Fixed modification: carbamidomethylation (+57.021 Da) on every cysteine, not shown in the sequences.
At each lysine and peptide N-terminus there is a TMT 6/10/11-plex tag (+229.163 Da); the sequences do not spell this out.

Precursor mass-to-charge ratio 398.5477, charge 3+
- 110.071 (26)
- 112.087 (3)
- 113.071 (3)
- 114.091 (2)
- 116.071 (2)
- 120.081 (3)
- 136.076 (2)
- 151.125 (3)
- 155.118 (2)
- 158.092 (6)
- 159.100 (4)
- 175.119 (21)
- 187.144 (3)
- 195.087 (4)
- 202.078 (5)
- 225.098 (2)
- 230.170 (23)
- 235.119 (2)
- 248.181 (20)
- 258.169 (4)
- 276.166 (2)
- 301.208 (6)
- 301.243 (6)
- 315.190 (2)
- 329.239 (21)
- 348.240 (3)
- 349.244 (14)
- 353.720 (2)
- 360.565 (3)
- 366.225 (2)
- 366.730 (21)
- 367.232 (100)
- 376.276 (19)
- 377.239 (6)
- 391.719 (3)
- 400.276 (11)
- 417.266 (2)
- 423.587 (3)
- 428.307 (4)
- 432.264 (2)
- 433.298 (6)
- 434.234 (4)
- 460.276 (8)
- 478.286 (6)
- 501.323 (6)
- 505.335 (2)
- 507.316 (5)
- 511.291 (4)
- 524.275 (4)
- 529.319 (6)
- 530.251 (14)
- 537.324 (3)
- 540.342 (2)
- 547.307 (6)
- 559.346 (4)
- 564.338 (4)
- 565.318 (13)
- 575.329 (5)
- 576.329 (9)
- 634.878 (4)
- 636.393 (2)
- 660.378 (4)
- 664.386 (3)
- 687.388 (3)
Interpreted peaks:
175.12 y1 +R
530.25 y4 +MSH
377.24 b1 +F
478.29 b2 +T
565.32 b3 +S
664.39 b4 +V
158.09 y1-NH3
460.28 b2-H2O
547.31 b3-H2O
349.24 a1
537.32 a3
636.39 a4
110.07 imm. H
112.09 imm. R-NH3
120.08 imm. F
230.17 cleaved tag
Assignment: FTSVMSHR
Confidence in the match: strong, 95%
Next best: none
PTMs: only the fixed ones
Molecular formula: C49[13C]4H85N14[15N]O14S
Monoisotopic mass: 1192.6226 Da
Explained intensity: 31%
Neutral mass: 1192.621 Da

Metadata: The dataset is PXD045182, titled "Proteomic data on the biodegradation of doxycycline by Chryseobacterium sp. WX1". Sample: Chryseobacterium sp. P567. Conditions of this sample: strain: WX1; material: cells; time: 24 h; medium: doxycycline degradation medium. Protein digestion was performed with trypsin. Instrument: Orbitrap Exploris 480 (fragmentation by HCD).